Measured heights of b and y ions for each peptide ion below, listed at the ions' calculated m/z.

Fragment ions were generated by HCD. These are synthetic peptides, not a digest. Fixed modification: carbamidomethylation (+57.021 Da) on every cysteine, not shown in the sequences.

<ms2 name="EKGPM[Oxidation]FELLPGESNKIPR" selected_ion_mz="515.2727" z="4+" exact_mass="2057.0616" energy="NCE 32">
<Mz>175.119 257.179 258.145 272.172 280.131 315.166 333.186 353.665 357.716 370.880 385.256 412.219 418.186 422.238 450.749 474.728 499.275 513.351 555.817 559.254 581.975 600.982 612.359 643.680 676.880 706.323 714.426 750.414 835.365 843.468 900.490 948.450 997.543 1061.534 1110.627</Mz>
<ab>143 14 20 762 21 19 809 17 106 67 297 24 95 134 671 89 9999 164 990 110 38 17 388 36 110 83 286 107 201 126 404 261 475 29 20</ab>
<ann>"y1+" "y4++" "b2+" "y2+" "b5++" "b3+" "y9+++" "b6++" "y6++" "y10+++" "y3+" "b4+" "b7++" "y7++" "y8++" "b8++" "y9++" "y4+" "y10++" "b5+" "y15+++" "y16+++" "y11++" "y17+++" "y12++" "b6+" "y6+" "y13++" "b7+" "y7+" "y8+" "b8+" "y9+" "b9+" "y10+"</ann>
</ms2>

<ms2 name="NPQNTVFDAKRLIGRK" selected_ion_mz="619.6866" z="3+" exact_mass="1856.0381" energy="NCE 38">
<Mz>147.113 212.103 340.162 371.756 471.322 528.835 602.370 651.904 702.428 759.449 823.478</Mz>
<ab>7450 1905 1485 729 5663 2066 6035 4126 4592 9999 3464</ab>
<ann>"y1+" "b2+" "b3+" "y6++" "y8++" "y9++" "y10++" "y11++" "y12++" "y13++" "y14++"</ann>
</ms2>

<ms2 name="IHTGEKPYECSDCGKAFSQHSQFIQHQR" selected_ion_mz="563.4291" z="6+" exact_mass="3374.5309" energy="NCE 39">
<Mz>175.119 220.622 251.150 284.651 303.178 341.193 352.198 409.219 414.727 440.236 463.740 522.273 528.261 538.262 568.295 590.802 608.277 653.652 666.357 681.379 698.347 709.306 721.005 771.882 807.400 817.362 828.448 899.958 956.506 979.974 1043.538 1081.003 1180.597 1395.688 1542.756</Mz>
<ab>3693 1335 9999 93 4526 180 961 137 396 6674 122 721 147 516 5019 1182 112 204 249 2104 621 163 226 450 676 147 1959 237 1190 184 1975 153 576 138 106</ab>
<ann>"y1+" "y3++" "b2+" "y4++" "y2+" "y5++" "b3+" "b4+" "y6++" "y3+" "b8++" "y8++" "b9++" "b5+" "y4+" "y9++" "b10++" "y16+++" "b6+" "y5+" "y11++" "b12++" "y18+++" "y12++" "y13++" "y20+++" "y6+" "y15++" "y7+" "y16++" "y8+" "y18++" "y9+" "y11+" "y12+"</ann>
</ms2>

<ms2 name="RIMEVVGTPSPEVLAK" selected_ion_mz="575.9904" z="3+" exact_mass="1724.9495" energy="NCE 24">
<Mz>147.113 201.120 218.150 315.176 328.703 331.234 364.710 393.221 420.745 430.302 443.744 471.269 530.276 629.344 656.398 728.412 743.430 785.431 785.434 840.483 886.482 941.530 998.552 1070.566 1097.620</Mz>
<ab>414 121 299 317 434 162 758 1283 9647 111 1089 483 1120 5458 2531 3442 1390 4375 4375 9999 4052 531 1842 119 118</ab>
<ann>"y1+" "b3++" "y2+" "b5++" "y6++" "y3+" "b6++" "b7++" "y8++" "y4+" "b8++" "y9++" "b4+" "b5+" "y6+" "b6+" "y7+" "y15++" "b7+" "y8+" "b8+" "y9+" "y10+" "b10+" "y11+"</ann>
</ms2>

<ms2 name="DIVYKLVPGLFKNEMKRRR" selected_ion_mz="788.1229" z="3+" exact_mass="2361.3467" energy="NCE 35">
<Mz>175.119 229.118 328.187 373.732 491.250 495.275 632.856 732.429 766.436 815.970 872.512 928.550 936.559 938.524 1018.091 1067.625</Mz>
<ab>9999 6547 3493 214 576 236 453 834 7284 2717 3728 749 1853 288 1775 461</ab>
<ann>"y1+" "b2+" "b3+" "y5++" "b4+" "y7++" "y9++" "b6+" "y12++" "y13++" "y14++" "b8+" "y15++" "b16++" "y16++" "y17++"</ann>
</ms2>